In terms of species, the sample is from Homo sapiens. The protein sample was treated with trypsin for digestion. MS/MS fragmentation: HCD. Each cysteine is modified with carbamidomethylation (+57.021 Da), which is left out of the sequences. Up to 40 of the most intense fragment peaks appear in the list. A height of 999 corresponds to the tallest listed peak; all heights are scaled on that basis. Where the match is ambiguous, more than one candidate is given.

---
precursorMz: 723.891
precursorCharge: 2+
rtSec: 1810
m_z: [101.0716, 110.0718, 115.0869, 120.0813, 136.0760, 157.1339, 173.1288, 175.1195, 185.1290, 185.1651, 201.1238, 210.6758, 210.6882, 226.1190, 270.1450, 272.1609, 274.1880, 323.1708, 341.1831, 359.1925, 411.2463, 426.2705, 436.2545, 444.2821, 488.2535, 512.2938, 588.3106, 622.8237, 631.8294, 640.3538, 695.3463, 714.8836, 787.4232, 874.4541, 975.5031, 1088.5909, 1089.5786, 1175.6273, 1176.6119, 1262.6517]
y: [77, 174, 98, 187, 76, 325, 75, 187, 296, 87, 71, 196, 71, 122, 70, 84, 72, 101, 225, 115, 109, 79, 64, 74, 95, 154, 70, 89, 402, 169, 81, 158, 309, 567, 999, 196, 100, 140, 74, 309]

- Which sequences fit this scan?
  ALSSLTSFQTHVR (very high, 99%)

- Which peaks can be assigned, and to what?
  101.0716 = imm. Q; 110.0718 = imm. H; 120.0813 = imm. F; 157.1339 = a2; 173.1288 = int LS-CO; 175.1195 = y1; 185.1290 = b2; 201.1238 = int LS; 272.1609 = b3; 274.1880 = y2; 341.1831 = b4-H2O; 359.1925 = b4; 411.2463 = y3; 488.2535 = y8^2+; 512.2938 = y4; 588.3106 = y10^2+; 622.8237 = y11-H2O^2+; 631.8294 = y11^2+; 640.3538 = y5; 714.8836 = precursor-H2O^2+; 787.4232 = y6; 874.4541 = y7; 975.5031 = y8; 1088.5909 = y9; 1175.6273 = y10; 1262.6517 = y11